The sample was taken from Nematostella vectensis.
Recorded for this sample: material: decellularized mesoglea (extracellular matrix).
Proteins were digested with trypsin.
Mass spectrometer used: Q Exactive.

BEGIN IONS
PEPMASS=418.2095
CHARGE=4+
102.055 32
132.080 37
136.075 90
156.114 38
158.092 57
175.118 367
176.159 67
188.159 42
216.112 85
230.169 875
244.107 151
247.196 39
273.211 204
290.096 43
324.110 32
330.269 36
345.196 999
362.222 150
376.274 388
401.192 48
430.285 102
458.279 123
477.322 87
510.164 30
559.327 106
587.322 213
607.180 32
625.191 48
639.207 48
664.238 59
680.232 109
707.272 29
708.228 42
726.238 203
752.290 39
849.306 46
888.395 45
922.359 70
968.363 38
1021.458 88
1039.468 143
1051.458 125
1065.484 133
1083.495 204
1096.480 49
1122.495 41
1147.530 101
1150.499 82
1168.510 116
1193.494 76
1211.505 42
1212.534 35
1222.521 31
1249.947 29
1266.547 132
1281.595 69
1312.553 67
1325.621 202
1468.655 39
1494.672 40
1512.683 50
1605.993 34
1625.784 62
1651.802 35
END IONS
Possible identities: no reliable match
Observed mass: 1668.809 Da